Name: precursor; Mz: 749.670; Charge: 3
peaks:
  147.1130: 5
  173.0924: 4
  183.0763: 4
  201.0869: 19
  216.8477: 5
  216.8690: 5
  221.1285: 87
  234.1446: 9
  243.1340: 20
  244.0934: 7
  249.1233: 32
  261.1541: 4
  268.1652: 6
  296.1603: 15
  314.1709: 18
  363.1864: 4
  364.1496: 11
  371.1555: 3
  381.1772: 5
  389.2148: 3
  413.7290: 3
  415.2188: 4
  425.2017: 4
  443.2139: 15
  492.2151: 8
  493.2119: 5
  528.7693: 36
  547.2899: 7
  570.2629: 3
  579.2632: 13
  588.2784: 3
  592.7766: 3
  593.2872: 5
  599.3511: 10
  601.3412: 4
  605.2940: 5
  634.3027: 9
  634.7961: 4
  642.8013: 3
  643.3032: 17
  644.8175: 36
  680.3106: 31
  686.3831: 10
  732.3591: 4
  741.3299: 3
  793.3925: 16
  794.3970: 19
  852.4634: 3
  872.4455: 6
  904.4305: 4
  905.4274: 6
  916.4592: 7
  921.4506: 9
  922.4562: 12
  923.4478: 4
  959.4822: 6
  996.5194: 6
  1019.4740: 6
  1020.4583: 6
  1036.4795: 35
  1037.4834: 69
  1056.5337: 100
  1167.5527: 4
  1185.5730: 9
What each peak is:
793.3925	y17-H2O 2+
547.2899	y11 2+
996.5194	y10
601.3412	y6
413.7290	y8 2+
Possible identities:
1. GEP(+15.99)GDDGPSGPDGPP(+15.99)GPQGLAGQR, 35%
Measured neutral mass: 2245.988 Da

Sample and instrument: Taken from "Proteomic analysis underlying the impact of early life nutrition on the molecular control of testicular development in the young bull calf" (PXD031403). The sample was obtained from Bos taurus. Conditions of this sample: material: testes parenchyma. The enzyme used for digestion was trypsin. Peptides were fragmented with HCD and the spectra were recorded on Q Exactive.